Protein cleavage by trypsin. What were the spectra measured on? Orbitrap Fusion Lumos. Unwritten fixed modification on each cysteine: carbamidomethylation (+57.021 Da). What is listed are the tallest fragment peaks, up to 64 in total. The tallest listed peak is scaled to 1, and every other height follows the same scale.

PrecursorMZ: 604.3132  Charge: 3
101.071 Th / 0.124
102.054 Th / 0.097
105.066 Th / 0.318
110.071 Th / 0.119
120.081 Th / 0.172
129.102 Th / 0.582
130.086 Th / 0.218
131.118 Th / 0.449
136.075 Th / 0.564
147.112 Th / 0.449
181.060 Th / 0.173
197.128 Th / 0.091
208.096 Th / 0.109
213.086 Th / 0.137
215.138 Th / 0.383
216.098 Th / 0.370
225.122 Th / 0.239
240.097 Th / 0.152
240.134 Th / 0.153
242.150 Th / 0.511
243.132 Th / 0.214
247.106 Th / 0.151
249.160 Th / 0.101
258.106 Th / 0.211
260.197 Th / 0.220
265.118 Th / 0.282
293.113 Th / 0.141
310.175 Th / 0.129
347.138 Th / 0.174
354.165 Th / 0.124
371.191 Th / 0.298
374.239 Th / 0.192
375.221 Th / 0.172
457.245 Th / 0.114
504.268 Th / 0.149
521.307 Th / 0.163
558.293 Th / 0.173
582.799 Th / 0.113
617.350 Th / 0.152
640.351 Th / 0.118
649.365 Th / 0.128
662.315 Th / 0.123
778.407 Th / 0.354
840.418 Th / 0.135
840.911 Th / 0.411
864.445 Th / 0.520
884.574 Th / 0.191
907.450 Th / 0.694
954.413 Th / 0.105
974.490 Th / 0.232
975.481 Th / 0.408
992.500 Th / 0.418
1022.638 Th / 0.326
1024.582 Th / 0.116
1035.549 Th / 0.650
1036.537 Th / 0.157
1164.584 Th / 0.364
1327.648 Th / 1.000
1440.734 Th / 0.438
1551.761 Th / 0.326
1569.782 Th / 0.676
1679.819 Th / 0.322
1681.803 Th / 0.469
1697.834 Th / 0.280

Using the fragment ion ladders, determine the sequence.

The precursor has m/z 604.3132 and charge 3+, which gives a neutral mass of 1809.918 Da.

y ions, from the C-terminus, starting at water plus a proton (19.018):
y1 147.112: +128.094 = K
y2 260.197: +113.085 = L/I
y3 374.239: +114.042 = N
y4 521.307: +147.068 = F
y5 649.365: +128.058 = Q
y6 778.407: +129.042 = E
y7 907.450: +129.043 = E
y8 1035.549: +128.099 = K
y9 1164.584: +129.035 = E
y10 1327.648: +163.064 = Y
y11 1440.734: +113.086 = L/I
y12 1569.782: +129.048 = E
y13 1697.834: +128.052 = Q
Last y -> MH+ (whole peptide): 113.09 = L/I

From a start of one proton (1.007), the b ions read from the N-terminal end:
b2 242.150: +241.143 = a gap that fits L/I + Q (order open)
b3 371.191: +129.041 = E

For the matched peptide, IQEIYEKEEQFNIK, the calculated mass is 1809.915 Da. These steps cannot tell L from I.

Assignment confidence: 99%
Marked peaks: 147.112 = y1, 260.197 = y2, 374.239 = y3, 521.307 = y4, 649.365 = y5, 778.407 = y6, 907.450 = y7, 1035.549 = y8, 1164.584 = y9, 582.799 = y9++, 1327.648 = y10, 1440.734 = y11, 1569.782 = y12, 1697.834 = y13, 242.150 = b2, 371.191 = b3, 129.102 = y1-H2O, 130.086 = y1-NH3, 1679.819 = y13-H2O, 840.418 = y13-H2O++, 840.911 = y13-NH3++, 225.122 = b2-NH3, 354.165 = b3-NH3, 215.138 = int(EI-CO), 240.097 = int(QE-H2O), 243.132 = int(EI), 258.106 = int(QE), 265.118 = int(YE-CO), 293.113 = int(YE), 101.071 = Q immonium, 102.054 = E immonium, 120.081 = F immonium, 136.075 = Y immonium